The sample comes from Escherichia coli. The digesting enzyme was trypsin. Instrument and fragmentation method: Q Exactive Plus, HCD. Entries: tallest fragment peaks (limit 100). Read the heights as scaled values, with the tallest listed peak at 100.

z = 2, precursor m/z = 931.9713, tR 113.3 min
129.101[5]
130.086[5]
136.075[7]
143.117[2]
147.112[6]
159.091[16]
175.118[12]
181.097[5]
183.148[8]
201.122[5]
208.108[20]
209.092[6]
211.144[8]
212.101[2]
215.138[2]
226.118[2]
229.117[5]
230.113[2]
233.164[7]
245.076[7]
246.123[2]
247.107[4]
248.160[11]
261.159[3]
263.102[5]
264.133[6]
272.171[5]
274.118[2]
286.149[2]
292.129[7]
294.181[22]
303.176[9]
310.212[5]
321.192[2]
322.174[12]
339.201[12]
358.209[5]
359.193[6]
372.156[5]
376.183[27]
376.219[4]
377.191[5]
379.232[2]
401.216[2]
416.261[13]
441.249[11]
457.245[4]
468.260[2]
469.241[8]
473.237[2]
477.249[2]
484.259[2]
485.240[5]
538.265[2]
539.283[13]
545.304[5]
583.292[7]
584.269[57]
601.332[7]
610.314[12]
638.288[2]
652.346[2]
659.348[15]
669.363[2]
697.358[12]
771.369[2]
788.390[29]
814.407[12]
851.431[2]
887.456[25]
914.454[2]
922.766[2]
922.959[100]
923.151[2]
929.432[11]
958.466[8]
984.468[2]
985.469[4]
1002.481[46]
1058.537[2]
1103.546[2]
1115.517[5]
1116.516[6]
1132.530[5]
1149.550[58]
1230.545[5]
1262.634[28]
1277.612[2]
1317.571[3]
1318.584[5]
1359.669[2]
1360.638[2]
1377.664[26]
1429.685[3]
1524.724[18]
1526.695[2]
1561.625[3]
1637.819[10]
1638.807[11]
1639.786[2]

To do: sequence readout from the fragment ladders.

The 2+ precursor at m/z 931.9713 corresponds to a neutral mass of 1861.928 Da.

y series | from C-terminus | start H2O + H+ (19.018):
y1 175.118: +156.100 = R
y2 303.176: +128.058 = Q
y3 416.261: +113.085 = L/I
y4 545.304: +129.043 = E
y5 659.348: +114.044 = N
y6 788.390: +129.042 = E
y7 887.456: +99.066 = V
y8 1002.481: +115.025 = D
y9 1149.550: +147.069 = F
y10 1262.634: +113.084 = L/I
y11 1377.664: +115.030 = D
y12 1524.724: +147.060 = F
y13 1637.819: +113.095 = L/I
The whole peptide (MH+) lies 225.12 above the last y ion, matching a gap (could be P + Q, in either order)

b ladder from the N-terminus, baseline proton = 1.007:
b2 226.118: +225.111 = a gap (could be P + Q, in either order)
b3 339.201: +113.083 = L/I

That gives [gap 225.111]LFDLFDVENELQR; these steps do not settle the rest. L is written for L/I.

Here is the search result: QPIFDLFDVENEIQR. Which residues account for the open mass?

- QP: calculated 225.111, observed 225.111
Peptide mass: 1861.921 Da (calculated).

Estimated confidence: 0.99
Fragment matches:
175.118,y1
303.176,y2
416.261,y3
545.304,y4
659.348,y5
788.390,y6
887.456,y7
1002.481,y8
1149.550,y9
1262.634,y10
1377.664,y11
1524.724,y12
1637.819,y13
226.118,b2
339.201,b3
286.149,y2-17
771.369,y6-17
984.468,y8-18
1132.530,y9-17
1360.638,y11-17
208.108,b2-18
209.092,b2-17
321.192,b3-18
322.174,b3-17
468.260,b4-18
469.241,b4-17
583.292,b5-18
584.269,b5-17
697.358,b6-17
958.466,b8-18
922.959,prec-18^2
183.148,int. PI-28
201.122,int. DL-28
211.144,int. PI
229.117,int. DL
233.164,int. IF-28
261.159,int. IF
263.102,int. FD
358.209,int. PIF
376.183,int. IFD
473.237,int. PIFD